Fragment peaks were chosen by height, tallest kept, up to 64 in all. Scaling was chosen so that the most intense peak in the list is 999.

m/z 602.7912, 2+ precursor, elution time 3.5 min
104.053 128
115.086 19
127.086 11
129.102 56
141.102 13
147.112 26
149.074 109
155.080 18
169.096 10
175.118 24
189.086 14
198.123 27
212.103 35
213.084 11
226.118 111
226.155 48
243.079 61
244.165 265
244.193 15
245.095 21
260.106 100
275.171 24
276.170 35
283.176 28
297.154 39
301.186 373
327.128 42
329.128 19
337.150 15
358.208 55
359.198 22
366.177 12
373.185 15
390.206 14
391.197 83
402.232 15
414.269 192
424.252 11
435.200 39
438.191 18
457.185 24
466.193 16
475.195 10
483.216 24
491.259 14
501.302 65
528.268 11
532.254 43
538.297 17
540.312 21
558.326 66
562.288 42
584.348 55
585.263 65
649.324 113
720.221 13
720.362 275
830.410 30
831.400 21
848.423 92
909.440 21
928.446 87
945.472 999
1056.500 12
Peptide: MQPQASATSQR [99%]
Chemical formula: C47H81N17O18S | Theoretical neutral mass: 1203.5666 Da | Bonds covered: 8 of 10 | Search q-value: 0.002
Peak identities: 175.118 (y1) | 390.206 (y3) | 491.259 (y4) | 562.288 (y5) | 649.324 (y6) | 720.362 (y7) | 848.423 (y8) | 945.472 (y9) | 260.106 (b2) | 373.185 (y3-17) | 830.410 (y8-18) | 831.400 (y8-17) | 928.446 (y9-17) | 1056.500 (y10-17) | 528.268 (y10-18(2+)) | 243.079 (b2-17) | 189.086 (internal-TS) | 198.123 (internal-QP-28) | 226.118 (internal-QP) | 297.154 (internal-PQA) | 104.053 (imm. M)

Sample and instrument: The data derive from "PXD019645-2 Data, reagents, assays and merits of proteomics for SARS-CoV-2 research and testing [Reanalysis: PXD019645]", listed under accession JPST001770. Proteolytic enzyme: trypsin. The instrument was Orbitrap Fusion Lumos.